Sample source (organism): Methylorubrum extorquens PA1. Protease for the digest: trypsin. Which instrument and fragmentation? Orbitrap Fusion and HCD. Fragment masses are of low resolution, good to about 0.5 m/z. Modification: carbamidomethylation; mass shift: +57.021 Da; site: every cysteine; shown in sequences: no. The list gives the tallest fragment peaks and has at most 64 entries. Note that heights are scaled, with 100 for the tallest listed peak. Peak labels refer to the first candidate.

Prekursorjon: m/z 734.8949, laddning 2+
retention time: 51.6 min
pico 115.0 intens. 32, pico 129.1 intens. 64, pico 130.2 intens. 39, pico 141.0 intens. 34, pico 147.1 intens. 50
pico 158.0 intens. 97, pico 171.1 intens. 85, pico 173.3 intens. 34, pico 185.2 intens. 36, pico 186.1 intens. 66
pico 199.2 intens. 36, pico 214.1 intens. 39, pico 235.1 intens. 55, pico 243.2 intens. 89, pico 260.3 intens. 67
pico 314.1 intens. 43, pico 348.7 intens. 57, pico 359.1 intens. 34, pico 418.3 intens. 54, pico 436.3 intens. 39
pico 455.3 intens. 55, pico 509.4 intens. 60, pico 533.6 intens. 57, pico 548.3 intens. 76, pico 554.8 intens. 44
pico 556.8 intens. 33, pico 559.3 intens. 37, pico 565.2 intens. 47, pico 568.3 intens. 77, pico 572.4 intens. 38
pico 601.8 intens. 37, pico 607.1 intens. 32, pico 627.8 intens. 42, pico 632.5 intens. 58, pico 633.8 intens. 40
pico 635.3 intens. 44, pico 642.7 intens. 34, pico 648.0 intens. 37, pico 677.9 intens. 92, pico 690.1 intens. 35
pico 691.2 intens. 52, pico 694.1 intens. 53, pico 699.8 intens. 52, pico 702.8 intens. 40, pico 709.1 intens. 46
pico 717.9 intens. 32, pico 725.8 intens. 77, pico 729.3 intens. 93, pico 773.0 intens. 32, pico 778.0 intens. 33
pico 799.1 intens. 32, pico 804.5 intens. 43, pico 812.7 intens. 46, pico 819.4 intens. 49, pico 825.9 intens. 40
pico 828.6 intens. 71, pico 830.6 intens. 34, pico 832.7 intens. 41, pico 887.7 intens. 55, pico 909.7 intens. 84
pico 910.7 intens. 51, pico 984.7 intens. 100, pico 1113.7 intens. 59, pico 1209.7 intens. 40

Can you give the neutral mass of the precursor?
Result 1467.775 Da; calc: (m/z − 1.00728) × 2.

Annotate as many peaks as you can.
129.1  y1-H2O
147.1  y1
186.1  b2
243.2  b3
260.3  y2
677.9  y12²⁺
725.8  prec-H2O²⁺
887.7  y7
984.7  y8
1113.7  y9
1209.7  b11

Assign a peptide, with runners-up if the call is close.
1. NAGIEPHVVEYLK [99%]

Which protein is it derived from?
Arsenate reductase (BK022_22325, A0A1S1P166), residues 27 to 39; it is shared, with other genes numbering 1.

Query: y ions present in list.
y1, y2, y7, y8, y9 and y12.

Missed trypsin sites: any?
The peptide contains none.

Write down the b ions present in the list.
b2, b3 and b11.